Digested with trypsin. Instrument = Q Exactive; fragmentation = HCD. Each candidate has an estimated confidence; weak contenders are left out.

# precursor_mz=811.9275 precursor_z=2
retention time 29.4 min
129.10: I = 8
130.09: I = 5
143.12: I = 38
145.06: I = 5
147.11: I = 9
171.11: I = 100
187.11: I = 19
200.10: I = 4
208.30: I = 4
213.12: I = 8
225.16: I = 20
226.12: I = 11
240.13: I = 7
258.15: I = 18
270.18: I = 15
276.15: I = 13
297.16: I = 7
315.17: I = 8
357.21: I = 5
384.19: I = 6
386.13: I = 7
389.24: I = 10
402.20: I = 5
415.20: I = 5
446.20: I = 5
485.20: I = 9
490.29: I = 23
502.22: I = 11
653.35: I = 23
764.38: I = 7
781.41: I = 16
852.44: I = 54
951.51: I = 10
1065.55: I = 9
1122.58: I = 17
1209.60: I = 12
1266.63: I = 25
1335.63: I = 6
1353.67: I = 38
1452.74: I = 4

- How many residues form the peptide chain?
  Residue count: 16.

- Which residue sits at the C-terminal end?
  Lysine, i.e. K.

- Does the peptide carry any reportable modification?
  Nope.

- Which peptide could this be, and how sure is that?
  VAVSGSGNVAQYTIEK 99%

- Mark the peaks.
  - 147.11: y1+
- 276.15: y2+
- 389.24: y3+
- 490.29: y4+
- 653.35: y5+
- 781.41: y6+
- 852.44: y7+
- 951.51: y8+
- 1065.55: y9+
- 1122.58: y10+
- 1209.60: y11+
- 1266.63: y12+
- 1353.67: y13+
- 1452.74: y14+
- 171.11: b2+
- 270.18: b3+
- 357.21: b4+
- 129.10: y1-H2O+
- 130.09: y1-NH3+
- 258.15: y2-H2O+
- 764.38: y6-NH3+
- 1335.63: y13-H2O+
- 143.12: a2+
- 145.06: internal-SG
- 187.11: internal-VS
- 200.10: internal-AQ
- 315.17: internal-AVSG

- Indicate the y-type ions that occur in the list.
  y1, y2, y3, y4, y5, y6, y7, y8, y9, y10, y11, y12, y13 and y14.